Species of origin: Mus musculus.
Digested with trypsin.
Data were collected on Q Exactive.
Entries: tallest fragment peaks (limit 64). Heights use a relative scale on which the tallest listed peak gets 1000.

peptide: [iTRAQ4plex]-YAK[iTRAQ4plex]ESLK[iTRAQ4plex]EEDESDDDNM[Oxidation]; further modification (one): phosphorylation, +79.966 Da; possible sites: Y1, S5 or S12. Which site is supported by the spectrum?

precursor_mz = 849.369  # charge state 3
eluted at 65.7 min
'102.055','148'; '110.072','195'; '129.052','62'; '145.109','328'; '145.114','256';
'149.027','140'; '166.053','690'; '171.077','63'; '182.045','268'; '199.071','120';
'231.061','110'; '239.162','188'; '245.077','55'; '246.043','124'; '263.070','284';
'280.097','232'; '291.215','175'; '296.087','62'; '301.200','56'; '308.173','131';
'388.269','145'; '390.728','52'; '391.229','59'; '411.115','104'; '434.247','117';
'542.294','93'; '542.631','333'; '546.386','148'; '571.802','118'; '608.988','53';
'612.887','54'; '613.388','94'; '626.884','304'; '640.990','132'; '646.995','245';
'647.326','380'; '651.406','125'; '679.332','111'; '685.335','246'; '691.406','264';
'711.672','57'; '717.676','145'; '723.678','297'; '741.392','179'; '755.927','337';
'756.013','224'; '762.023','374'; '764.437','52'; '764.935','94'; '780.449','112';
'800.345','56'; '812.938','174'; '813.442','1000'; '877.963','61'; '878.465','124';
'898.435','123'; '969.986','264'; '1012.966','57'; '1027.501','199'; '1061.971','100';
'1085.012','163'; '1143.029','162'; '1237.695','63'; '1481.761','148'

Fits S12, not S5: b7^2 at 626.884, b9^2 at 755.927 and b10^2 at 813.442. With the modification on S12 there is a fit to b7^2 at 626.884, b9^2 at 755.927 and b10^2 at 813.442; with it on Y1 there is not. Site: S12. Peptide: [iTRAQ4plex]-YAK[iTRAQ4plex]ESLK[iTRAQ4plex]EEDES[Phospho]DDDNM[Oxidation].

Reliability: secure, 99%
Assignments: 813.442 (b10^2) | 166.053 (y1) | 755.927 (b9^2) | 145.109 (whole tag) | 626.884 (b7^2) | 263.070 (y2-NH3) | 969.986 (b13-H3PO4^2) | 691.406 (b8^2) | 280.097 (y2) | 1027.501 (b14-H3PO4^2) | 1085.012 (b15-H3PO4^2) | 102.055 (immonium E) | 308.173 (b1) | 651.406 (b3) | 878.465 (b11^2 M+1) | 434.247 (b5^2) | 780.449 (b4) | 877.963 (b11^2) | 390.728 (b4^2)